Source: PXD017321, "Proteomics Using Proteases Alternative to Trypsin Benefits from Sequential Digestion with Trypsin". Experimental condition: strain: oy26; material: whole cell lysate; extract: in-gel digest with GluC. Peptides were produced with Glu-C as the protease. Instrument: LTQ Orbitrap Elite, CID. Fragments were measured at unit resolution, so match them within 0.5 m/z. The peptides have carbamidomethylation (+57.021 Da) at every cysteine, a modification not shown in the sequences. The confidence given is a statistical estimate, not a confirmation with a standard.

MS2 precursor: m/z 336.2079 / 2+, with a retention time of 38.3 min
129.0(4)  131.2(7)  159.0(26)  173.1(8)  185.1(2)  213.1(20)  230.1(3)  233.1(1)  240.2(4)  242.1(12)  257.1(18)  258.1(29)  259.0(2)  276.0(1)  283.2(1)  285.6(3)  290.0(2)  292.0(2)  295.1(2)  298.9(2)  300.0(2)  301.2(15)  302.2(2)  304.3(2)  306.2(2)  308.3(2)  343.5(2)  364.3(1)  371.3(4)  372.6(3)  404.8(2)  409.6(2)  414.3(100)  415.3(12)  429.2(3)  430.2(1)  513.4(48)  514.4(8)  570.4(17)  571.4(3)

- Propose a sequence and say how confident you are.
  TGVIKPG [98%]

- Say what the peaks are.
  173.1 y2 +PG | 301.2 y3 +K | 414.3 y4 +I | 513.4 y5 +V | 257.1 y5(2+) | 570.4 y6 +G | 285.6 y6(2+) | 159.0 b2 +TG | 258.1 b3 +V | 371.3 b4 +I | 240.2 b3-H2O | 131.2 a2 | 230.1 a3 | 415.3 y4 13C | 514.4 y5 13C | 571.4 y6 13C

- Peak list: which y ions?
  y2, y3, y4, y5 and y6.

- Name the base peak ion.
  m/z 414.3, ion y4, the last 4 residues (IKPG), charge 1+.

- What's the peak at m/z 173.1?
  m/z 173.1 is y2: the last 2 residues (PG), charge 1+.